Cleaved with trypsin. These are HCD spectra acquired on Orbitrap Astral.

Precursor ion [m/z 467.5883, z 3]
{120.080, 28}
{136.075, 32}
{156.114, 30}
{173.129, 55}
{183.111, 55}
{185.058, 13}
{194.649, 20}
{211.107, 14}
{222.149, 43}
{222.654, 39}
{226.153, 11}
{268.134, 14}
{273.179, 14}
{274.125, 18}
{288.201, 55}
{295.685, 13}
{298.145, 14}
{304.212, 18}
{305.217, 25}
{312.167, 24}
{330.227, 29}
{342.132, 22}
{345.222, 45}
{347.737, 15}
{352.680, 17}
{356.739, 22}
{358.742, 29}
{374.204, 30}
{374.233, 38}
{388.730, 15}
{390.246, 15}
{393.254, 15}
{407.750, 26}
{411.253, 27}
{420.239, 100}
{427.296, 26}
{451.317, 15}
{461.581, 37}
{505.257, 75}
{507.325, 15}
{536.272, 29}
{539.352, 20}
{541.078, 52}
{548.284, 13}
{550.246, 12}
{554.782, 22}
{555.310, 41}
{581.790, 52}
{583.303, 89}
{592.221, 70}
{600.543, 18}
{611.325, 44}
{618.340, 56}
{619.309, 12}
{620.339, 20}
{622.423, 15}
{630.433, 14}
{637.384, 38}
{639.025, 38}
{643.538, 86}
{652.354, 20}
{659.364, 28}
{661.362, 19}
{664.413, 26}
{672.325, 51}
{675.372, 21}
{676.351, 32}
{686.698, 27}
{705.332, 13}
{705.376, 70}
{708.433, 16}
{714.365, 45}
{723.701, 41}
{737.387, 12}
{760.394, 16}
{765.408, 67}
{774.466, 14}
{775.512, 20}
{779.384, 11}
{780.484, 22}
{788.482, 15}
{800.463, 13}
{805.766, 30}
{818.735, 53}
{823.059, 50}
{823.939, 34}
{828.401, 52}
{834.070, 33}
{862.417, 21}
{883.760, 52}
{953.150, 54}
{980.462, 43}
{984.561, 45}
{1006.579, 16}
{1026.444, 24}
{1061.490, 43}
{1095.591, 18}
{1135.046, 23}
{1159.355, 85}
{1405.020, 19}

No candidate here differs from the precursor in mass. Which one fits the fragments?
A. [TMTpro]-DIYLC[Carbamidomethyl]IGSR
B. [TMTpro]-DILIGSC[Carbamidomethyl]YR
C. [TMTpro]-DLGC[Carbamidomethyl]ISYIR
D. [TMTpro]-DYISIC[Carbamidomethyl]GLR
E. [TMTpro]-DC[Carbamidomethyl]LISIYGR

D, i.e. [TMTpro]-DYISIC[Carbamidomethyl]GLR. Ion matches (b and y): 2 for A, 1 for B, 2 for C, 7 for D and 2 for E.

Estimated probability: 99%
Fragment assignments: 420.239: b1, 583.303: b2, 505.257: y4, 705.376: y6, 765.408: b4-H2O, 618.340: y5, 288.201: y2, 345.222: y3, 555.310: a2, 461.581: precursor-H2O+++, 136.075: Y immonium